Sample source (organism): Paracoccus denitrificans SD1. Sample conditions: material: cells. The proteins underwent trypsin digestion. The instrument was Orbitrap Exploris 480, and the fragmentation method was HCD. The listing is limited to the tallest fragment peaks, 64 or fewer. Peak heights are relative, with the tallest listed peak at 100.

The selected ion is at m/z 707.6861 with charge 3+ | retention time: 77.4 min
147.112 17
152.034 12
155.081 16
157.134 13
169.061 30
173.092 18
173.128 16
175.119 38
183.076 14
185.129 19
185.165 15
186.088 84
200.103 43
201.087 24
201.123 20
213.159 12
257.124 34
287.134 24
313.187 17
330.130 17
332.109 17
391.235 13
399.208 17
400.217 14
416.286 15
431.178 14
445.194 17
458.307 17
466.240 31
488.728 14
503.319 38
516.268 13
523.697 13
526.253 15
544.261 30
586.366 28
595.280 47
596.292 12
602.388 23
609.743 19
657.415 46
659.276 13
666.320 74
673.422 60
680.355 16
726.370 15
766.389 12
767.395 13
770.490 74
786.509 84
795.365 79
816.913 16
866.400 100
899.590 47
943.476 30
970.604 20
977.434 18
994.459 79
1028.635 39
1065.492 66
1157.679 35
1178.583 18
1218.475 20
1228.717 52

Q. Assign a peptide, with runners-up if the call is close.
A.
1. LSEDVLSAQLAQAEAEYQR: high, 99%

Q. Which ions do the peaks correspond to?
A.
173.128  a(2)
175.119  y(1)
201.123  b(2)
287.134  int SAQ
313.187  int AQL
330.130  int EAE
332.109  int SED
400.217  int LSAQ
431.178  int SEDV
445.194  b(4)
466.240  y(3)
488.728  y(8)-H2O²⁺
516.268  a(5)
526.253  b(5)-H2O
544.261  b(5)
595.280  y(4)
666.320  y(5)
726.370  b(7)-H2O
795.365  y(6)
866.400  y(7)
943.476  b(9)
977.434  y(8)-NH3
994.459  y(8)
1065.492  y(9)
1178.583  y(10)
Probably mixed in: GQAEEIIAVSIGVK/2 at m/z 707.40, with y(1) 147.112, b(2) 186.088, b(3) 257.124, y(4) 416.286, y(5) 503.319, y(6) 602.388, y(7) 673.422, y(8) 786.509, y(9) 899.590, y(10) 1028.635, y(11) 1157.679, y(12) 1228.717